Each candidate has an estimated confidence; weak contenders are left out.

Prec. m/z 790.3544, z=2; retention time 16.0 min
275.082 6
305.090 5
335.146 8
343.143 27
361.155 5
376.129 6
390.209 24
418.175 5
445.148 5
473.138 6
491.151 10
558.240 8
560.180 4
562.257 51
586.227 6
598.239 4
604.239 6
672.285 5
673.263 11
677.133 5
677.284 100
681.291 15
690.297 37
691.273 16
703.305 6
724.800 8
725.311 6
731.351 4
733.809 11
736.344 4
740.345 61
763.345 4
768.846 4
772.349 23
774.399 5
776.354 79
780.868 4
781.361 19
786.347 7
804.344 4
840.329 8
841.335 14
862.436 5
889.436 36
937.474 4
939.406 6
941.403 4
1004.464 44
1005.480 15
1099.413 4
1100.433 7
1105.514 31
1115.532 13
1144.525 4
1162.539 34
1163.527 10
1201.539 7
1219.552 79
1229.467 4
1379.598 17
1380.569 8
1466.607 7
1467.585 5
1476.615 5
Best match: LSC(+57.02)GGTDLVDGDSQR (near certain)
Mods: carbamidomethylation on C3
Formula: C61H102N20O27S
Precursor mass error: -0.1 ppm
Matched intensity: 69%
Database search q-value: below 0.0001
From protein: Bacterial transcriptional activator domain-containing protein (MXAN_3497, Q1D6N2)
Position in protein: 93-107
Species: Myxococcus xanthus
Observed mass: 1578.694 Da
Assignments: 390.21 (y3), 562.26 (y5), 677.28 (y6), 776.35 (y7), 889.44 (y8), 1004.46 (y9), 1105.51 (y10), 1162.54 (y11), 1219.55 (y12), 1379.60 (y13), 690.30 (y13^2), 1466.61 (y14), 733.81 (y14^2), 361.16 (b3), 418.18 (b4), 691.27 (b7), 804.34 (b8), 1144.53 (y11-H2O), 1201.54 (y12-H2O), 681.29 (y13-H2O^2), 724.80 (y14-H2O^2), 343.14 (b3-H2O), 558.24 (b6-H2O), 673.26 (b7-H2O), 786.35 (b8-H2O), 275.08 (int(C(+57.02)GG)), 305.09 (int(SC(+57.02)G)), 376.13 (int(C(+57.02)GGT))

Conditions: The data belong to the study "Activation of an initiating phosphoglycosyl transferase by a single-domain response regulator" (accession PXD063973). The sample material stems from Myxococcus xanthus DK 1622. Sample conditions: strain: DK1622 background; material: cells. Digest: trypsin. The instrument in this experiment was Orbitrap Exploris 480; ions were fragmented by HCD.